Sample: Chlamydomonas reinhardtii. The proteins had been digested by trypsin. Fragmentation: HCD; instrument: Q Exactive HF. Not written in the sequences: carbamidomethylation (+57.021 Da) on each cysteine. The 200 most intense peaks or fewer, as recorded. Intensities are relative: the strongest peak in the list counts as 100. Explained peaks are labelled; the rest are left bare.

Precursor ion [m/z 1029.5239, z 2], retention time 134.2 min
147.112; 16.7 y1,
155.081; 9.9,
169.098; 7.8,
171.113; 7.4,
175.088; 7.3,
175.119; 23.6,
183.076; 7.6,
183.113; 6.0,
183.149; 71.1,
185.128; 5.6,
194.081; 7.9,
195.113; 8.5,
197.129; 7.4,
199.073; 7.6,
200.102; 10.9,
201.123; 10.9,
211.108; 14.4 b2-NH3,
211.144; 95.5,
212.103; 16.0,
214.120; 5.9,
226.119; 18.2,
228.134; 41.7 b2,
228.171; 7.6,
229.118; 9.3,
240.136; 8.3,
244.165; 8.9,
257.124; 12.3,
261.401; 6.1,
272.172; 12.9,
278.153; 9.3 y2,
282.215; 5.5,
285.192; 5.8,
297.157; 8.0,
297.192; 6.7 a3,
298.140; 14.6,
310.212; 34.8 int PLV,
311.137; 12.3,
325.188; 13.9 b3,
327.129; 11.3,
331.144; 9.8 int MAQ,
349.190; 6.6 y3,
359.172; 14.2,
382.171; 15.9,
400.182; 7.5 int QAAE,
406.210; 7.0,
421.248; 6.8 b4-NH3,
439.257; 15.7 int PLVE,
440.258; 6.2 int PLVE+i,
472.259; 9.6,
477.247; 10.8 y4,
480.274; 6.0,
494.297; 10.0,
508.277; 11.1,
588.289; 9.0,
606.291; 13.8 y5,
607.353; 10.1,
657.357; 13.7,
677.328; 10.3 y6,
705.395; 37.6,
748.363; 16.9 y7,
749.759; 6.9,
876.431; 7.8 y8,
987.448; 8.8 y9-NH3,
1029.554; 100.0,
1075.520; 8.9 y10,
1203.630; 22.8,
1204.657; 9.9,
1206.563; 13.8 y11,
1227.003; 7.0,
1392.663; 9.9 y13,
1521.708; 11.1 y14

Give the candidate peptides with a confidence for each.
VQPLVESVMAQQAAEQAMK (99%)

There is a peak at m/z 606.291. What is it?
m/z 606.291 is y5: the last 5 residues (EQAMK), charge 1+.

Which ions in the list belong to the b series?
b2 and b3.

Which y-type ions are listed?
y1, y2, y3, y4, y5, y6, y7, y8, y10, y11, y13 and y14.

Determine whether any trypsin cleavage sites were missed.
No missed sites.